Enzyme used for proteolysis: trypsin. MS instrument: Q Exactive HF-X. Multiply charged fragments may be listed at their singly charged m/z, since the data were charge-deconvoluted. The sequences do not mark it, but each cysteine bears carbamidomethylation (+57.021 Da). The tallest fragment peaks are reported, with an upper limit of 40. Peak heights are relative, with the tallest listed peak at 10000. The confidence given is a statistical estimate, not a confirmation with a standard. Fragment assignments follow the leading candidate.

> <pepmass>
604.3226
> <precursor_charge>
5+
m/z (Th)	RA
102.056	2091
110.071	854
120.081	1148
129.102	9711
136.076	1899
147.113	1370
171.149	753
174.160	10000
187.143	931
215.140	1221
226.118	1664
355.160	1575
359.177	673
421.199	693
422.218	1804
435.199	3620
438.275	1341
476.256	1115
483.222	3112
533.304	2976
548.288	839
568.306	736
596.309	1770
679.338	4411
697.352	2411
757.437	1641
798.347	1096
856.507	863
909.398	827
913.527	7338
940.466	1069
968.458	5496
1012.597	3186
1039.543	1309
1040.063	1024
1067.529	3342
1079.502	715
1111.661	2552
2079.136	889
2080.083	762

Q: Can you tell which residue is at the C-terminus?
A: Lysine [K].

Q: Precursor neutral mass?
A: With 1.00728 as the proton mass, (m/z − 1.00728) × 5 = 3016.577 Da.

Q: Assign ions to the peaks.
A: 129.102 [y1-H2O] | 913.527 [y8] | 679.338 [b6-H2O] | 1012.597 [y9] | 483.222 [b4] | 1111.661 [y10] | 697.352 [b6] | 102.056 [imm. E] | 136.076 [imm. Y] | 596.309 [b5] | 226.118 [b2] | 757.437 [y6] | 355.160 [b3] | 147.113 [y1] | 438.275 [y4] | 215.140 [internal-LT] | 1040.063 [y18²⁺] | 187.143 [internal-LT-CO] | 2079.136 [y18] | 856.507 [y7] | 110.071 [imm. H] | 568.306 [a5]

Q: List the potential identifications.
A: PQEQLTLEPYERDHAVVVGVYRPPPK - firm, 99%

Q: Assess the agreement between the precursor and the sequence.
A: The computed m/z is 604.3227; the error is therefore -0.1 ppm.

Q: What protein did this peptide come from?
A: rRNA 2'-O-methyltransferase fibrillarin (Fbl, P22509), residues 299 to 324.

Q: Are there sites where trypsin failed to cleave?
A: Yes, 1: after R12.